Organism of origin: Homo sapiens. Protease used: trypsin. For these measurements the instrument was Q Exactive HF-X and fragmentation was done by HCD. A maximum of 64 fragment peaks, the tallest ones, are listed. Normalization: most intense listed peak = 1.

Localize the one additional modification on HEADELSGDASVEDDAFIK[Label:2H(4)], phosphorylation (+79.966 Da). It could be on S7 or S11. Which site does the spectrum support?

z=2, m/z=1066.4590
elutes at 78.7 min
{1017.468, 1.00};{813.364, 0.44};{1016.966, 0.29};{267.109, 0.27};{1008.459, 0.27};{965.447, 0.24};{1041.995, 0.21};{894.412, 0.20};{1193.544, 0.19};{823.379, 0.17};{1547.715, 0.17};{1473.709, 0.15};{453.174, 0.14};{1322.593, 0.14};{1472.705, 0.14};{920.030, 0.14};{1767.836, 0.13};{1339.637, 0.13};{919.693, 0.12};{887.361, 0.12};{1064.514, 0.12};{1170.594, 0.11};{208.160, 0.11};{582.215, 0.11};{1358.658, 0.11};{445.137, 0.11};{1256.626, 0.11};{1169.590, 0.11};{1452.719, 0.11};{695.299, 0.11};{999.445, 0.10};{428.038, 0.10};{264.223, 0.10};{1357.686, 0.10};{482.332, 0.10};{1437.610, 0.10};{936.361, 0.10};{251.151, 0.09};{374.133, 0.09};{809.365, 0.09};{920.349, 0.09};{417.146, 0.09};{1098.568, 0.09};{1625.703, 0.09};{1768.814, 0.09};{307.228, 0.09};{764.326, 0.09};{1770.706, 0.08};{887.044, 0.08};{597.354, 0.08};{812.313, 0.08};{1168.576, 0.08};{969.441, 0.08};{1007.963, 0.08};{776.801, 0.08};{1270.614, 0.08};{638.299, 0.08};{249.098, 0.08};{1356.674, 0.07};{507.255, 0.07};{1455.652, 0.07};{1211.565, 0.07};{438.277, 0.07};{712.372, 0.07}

The modification is located at S7, i.e. HEADELS[Phospho]GDASVEDDAFIK[Label:2H(4)]. Judged by y10 at 1098.568 and y12 at 1270.614, the fit is to S7 and not to S11.

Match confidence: near certain, 99%
Annotated peaks: b2-H2O 249.10; y2 264.22; b2 267.11; b4 453.17; y4 482.33; b5 582.22; y5 597.35; b6 695.30; y6 712.37; b7-H3PO4 764.33; b15-H3PO4++ 776.80; b16-H3PO4++ 812.31; b9-H3PO4 936.36; parent-H3PO4++ 1017.47; y10 1098.57; y12 1270.61; y13-H3PO4 1339.64; y13 1437.61; y14-H3PO4 1452.72; y17-H3PO4 1767.84; b17-H3PO4 1770.71